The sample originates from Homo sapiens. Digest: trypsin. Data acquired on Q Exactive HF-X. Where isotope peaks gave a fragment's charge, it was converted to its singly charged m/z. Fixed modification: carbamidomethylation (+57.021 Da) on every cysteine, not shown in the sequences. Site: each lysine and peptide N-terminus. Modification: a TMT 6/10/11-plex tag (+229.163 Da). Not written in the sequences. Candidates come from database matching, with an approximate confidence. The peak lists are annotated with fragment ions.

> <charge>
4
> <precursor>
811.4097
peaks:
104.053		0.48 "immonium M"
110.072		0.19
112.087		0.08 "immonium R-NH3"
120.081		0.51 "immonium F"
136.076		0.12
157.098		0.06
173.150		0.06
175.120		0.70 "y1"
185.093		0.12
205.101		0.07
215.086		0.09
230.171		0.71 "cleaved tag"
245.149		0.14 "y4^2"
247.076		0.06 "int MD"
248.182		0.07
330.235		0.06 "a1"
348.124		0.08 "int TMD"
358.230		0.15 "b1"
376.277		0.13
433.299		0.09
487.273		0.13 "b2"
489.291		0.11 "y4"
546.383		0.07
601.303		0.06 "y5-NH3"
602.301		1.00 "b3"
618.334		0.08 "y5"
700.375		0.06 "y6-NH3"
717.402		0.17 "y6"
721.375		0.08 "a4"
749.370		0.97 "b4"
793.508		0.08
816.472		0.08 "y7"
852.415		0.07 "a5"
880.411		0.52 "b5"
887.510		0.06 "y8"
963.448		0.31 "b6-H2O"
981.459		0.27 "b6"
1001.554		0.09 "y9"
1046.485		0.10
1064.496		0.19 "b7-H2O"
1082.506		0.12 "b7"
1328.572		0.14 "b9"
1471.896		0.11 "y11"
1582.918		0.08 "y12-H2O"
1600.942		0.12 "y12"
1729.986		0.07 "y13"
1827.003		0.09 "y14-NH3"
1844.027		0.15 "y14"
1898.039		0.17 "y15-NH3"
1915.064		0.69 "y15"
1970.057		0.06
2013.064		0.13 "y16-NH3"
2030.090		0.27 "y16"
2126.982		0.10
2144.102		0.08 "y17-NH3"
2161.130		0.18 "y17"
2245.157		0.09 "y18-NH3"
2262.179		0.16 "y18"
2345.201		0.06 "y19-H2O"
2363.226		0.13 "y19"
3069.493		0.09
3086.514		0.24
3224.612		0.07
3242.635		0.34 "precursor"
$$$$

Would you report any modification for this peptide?
Negative.

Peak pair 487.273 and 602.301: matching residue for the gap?
A gap of 115.028 fits aspartate (D), residue mass 115.027.

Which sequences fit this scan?
QEDFMTTMDANEEKINAVVETGRR - high

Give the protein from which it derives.
Spectrin beta chain, non-erythrocytic 1 (SPTBN1, Q01082), residues 1211 to 1234.